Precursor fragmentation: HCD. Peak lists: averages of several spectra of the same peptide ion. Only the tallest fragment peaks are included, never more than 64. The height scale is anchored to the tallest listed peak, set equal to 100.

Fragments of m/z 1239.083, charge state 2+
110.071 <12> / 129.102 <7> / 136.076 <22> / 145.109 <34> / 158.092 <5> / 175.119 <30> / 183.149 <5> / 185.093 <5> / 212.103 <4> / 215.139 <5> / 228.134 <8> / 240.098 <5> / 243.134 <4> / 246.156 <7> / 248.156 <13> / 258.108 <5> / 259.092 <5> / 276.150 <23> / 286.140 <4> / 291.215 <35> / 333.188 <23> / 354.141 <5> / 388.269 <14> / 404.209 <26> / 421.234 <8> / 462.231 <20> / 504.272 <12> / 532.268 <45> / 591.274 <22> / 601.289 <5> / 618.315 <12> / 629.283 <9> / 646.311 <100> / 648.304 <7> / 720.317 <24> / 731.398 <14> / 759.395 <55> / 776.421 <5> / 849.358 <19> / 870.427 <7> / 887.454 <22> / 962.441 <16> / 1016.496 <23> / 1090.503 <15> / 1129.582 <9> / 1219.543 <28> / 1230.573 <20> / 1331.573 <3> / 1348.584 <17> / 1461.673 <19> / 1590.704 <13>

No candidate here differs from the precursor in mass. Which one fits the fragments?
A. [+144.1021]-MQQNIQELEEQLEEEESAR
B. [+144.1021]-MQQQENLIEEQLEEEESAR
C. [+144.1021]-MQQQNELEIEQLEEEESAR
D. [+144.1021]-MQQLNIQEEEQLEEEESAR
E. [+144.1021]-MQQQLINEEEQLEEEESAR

Pick A, [+144.1021]-MQQNIQELEEQLEEEESAR. b and y ion matches: 21 for A, 17 for B, 15 for C, 16 for D and 15 for E.

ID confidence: confident, 99%
Ion assignments: 175.119: y1, 246.156: y2, 333.188: y3, 462.231: y4, 591.274: y5, 720.317: y6, 849.358: y7, 962.441: y8, 1090.503: y9, 1219.543: y10, 1348.584: y11, 1461.673: y12, 1590.704: y13, 276.150: b1, 404.209: b2, 532.268: b3, 646.311: b4, 759.395: b5, 887.454: b6, 1016.496: b7, 1129.582: b8, 158.092: y1-NH3, 629.283: b4-NH3, 870.427: b6-NH3, 248.156: a1, 504.272: a3, 618.315: a4, 731.398: a5, 1230.573: precursor-NH3^2, 215.139: internal-EL-CO, 228.134: internal-NI, 240.098: internal-QE-H2O, 243.134: internal-EL, 258.108: internal-QE, 259.092: internal-EE, 145.109: cleaved tag